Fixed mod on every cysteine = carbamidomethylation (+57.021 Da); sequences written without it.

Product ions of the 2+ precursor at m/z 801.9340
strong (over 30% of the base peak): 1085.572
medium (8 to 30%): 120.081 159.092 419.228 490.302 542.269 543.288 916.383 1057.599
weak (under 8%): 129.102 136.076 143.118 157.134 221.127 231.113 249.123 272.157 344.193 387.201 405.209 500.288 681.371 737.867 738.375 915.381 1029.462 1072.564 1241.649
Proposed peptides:
- FTLGVPGYLIHGSNK | good, 90%
Modifications: none | Formula: C75H115N19O20 | Theoretical neutral mass: 1601.8566 Da | Error: -2.0 ppm | Share of listed intensity explained: 76% | Bonds covered: 5 of 14 | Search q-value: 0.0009 | Observed mass: 1601.853 Da | Order not shown by the fragments: F1-T2, L3-G4, P6-I10, G12-K15
Interpreted peaks: 405.209 = y4; 542.269 = y5; 1085.572 = y10; 543.288 = y10^2; 249.123 = b2; 419.228 = b4; 129.102 = y1-18; 387.201 = y4-18; 231.113 = b2-18; 344.193 = b3-18; 500.288 = b5-18; 221.127 = a2; 681.371 = internal-PGYLIH; 120.081 = imm. F; 136.076 = imm. Y

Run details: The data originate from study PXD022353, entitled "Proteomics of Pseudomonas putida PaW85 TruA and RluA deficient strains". The sample under study is from Pseudomonas putida KT2440. The sample: strain: PaW85 (KT2440 isogenic); material: whole cells; genotype: wild type; medium: M9 glucose + casamino acids; time: mid-log phase. Protein digestion was performed with trypsin. Acquisition instrument: LTQ Orbitrap XL.